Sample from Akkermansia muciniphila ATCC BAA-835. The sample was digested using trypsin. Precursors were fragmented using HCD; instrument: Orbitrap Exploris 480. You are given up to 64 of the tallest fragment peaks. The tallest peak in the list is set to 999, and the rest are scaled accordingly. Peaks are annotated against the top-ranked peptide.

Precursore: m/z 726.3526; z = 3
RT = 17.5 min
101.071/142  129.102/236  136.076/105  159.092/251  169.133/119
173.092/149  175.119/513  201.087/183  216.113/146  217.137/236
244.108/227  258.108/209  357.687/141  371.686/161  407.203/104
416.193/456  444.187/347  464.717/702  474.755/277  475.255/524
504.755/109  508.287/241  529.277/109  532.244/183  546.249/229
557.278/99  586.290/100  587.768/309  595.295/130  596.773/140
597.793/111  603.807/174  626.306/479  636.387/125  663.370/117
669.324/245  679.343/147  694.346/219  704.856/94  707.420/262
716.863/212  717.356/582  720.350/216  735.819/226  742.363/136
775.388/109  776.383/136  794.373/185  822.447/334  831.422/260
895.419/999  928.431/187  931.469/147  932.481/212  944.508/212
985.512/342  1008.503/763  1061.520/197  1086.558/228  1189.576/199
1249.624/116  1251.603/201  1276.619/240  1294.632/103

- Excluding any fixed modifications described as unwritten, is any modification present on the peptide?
  None to report.

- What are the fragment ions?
  y1+ at 175.119, y4+ at 508.287, y5+ at 636.387, y6+ at 707.420, y7+ at 822.447, y8+ at 985.512, y9+ at 1086.558, y10+ at 1249.624, b6+ at 742.363, b6++ at 371.686, b7++ at 407.203, b8+ at 928.431, b8++ at 464.717, b9++ at 546.249, b10++ at 596.773, b12++ at 735.819, b10-H2O++ at 587.768, parent-H2O+++ at 720.350, Y immonium at 136.076

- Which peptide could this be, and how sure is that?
  TYRPSHADYTYDAKYGIR
Match confidence: very strong, 99%
Not ruled out: none close

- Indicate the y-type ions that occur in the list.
  y1, y4, y5, y6, y7, y8, y9 and y10.

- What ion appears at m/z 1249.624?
  For m/z 1249.624, the assignment is y10+: the last 10 residues (YTYDAKYGIR), charge 1+.

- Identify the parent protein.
  Chorismate synthase (aroC, B2UNJ5), residues 100 to 117.

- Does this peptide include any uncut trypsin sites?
  Cleavage was missed after K14, for a total of 1.